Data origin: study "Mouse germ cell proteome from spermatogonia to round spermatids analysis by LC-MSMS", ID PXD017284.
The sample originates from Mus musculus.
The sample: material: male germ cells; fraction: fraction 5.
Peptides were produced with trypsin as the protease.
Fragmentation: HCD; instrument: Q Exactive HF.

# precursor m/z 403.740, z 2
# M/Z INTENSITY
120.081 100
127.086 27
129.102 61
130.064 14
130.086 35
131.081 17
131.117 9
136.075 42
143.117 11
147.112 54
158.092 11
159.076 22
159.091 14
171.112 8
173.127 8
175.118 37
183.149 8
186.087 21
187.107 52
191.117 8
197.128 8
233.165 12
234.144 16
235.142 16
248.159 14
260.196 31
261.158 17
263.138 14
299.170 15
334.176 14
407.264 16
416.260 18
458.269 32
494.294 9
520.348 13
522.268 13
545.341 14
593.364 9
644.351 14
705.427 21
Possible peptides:
#1 TGQLFLK	0.99
Modified residues: none | Matched intensity: 44% | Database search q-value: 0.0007 | Species: Mus musculus | Precursor neutral mass: 805.465 Da
What each peak is:
147.112	y1
260.196	y2
407.264	y3
520.348	y4
705.427	y6
159.076	b2
129.102	y1-H2O
130.086	y1-NH3
131.081	a2
299.170	GQL internal
120.081	imm F